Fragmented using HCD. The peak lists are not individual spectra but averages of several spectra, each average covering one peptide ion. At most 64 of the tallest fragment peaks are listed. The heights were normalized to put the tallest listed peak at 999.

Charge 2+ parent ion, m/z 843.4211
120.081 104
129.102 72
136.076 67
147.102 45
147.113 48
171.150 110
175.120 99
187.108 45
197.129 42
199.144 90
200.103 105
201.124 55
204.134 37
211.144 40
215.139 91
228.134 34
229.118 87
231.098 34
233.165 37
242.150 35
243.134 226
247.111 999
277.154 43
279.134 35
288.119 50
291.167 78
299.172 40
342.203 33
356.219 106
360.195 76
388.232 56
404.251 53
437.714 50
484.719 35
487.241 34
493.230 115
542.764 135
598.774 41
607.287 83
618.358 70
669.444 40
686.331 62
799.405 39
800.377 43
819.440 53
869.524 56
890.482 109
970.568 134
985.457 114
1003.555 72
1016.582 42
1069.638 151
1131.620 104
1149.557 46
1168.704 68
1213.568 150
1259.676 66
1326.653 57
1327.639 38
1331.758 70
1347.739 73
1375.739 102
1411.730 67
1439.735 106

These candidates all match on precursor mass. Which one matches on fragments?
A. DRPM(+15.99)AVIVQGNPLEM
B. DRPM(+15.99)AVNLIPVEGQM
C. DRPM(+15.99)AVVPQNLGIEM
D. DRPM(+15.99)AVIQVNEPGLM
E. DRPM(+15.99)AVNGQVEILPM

E fits best. Compare the matched b and y ions: 2 for A, 2 for B, 1 for C, 2 for D and 11 for E.

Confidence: high
Labelled peaks:
247.111	y2
360.195	y3
686.331	b6
800.377	b7
985.457	b9
493.230	b9++
542.764	b10++
1213.568	b11
607.287	b11++
1326.653	b12
1439.735	b13
484.719	b9-NH3++
1149.557	b11-CH4SO
598.774	b11-NH3++
1375.739	b13-CH4SO
1411.730	a13
342.203	internal VEI
356.219	internal EIL
1327.639	b12 13C